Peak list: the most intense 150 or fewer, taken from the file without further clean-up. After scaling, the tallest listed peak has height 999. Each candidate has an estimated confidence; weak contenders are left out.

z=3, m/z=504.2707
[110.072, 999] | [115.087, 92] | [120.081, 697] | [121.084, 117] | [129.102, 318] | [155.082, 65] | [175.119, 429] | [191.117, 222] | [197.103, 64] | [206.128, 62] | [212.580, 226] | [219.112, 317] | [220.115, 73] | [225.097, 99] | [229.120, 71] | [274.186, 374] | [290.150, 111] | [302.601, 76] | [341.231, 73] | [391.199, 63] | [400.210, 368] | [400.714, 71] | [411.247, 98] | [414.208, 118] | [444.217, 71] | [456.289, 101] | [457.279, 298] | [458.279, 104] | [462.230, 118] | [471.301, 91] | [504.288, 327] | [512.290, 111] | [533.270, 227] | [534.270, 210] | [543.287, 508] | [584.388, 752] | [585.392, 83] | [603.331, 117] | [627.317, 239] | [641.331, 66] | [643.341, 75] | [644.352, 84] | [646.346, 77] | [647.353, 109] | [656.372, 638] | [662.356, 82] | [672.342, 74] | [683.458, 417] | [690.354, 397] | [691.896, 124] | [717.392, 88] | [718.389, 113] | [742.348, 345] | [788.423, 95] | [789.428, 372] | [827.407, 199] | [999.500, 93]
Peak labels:
* 175.12 = y1+
* 274.19 = y2+
* 411.25 = y3+
* 206.13 = y3++
* 512.29 = y4+
* 627.32 = y5+
* 742.35 = y6+
* 543.29 = b5+
* 656.37 = b6+
* 999.50 = b9+
* 718.39 = y12-H2O++
* 110.07 = Imm-H
Putative IDs:
  GTRVELLDDTHVR [near certain]
Elemental formula: C63H107N21O22 | Precursor error: +0.2 ppm | Share of listed intensity explained: 33% | Backbone bonds with an ion: 8 of 12 | Neutral mass: 1509.790 Da | Residues the ladder does not order: G1-E5

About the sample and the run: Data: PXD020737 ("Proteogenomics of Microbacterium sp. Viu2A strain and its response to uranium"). Material from Microbacterium sp. was analysed. Conditions of this sample: strain: Viu2A. Digestion enzyme: trypsin. The mass spectrometer was Q Exactive HF.